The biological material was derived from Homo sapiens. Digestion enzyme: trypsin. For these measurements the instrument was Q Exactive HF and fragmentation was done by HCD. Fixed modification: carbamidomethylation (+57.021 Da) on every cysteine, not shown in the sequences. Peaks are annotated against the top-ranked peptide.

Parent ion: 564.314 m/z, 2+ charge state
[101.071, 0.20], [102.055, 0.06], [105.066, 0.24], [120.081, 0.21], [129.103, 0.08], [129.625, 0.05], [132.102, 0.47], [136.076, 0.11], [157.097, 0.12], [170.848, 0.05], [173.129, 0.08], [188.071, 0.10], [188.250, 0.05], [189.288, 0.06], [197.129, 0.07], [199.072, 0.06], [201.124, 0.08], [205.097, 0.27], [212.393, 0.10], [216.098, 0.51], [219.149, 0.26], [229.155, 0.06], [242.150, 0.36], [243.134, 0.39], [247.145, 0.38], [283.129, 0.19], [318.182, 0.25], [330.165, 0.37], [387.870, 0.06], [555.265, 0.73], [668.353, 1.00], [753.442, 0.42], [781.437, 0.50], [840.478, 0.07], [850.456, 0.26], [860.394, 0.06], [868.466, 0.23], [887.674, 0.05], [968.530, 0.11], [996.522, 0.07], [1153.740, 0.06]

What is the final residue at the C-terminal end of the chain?
Leucine or isoleucine (L/I)

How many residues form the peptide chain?
9 residues long.

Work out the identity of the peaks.
immonium Q 101.071; y1 132.102; internal IS-CO 173.129; internal IS 201.124; internal SQ 216.098; y2-H2O 242.150; y2-NH3 243.134; y3-NH3 330.165; b4 555.265; b5 668.353; a6 753.442; b6 781.437; a7 840.478; b7-H2O 850.456; b7 868.466; a8 968.530; b8 996.522

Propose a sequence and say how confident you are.
RPWDLISQL [very high, 99%]

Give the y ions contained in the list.
y1.

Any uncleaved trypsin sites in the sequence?
No, none.

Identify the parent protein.
Junctional cadherin 5-associated protein (JCAD, Q9P266), residues 827 to 835.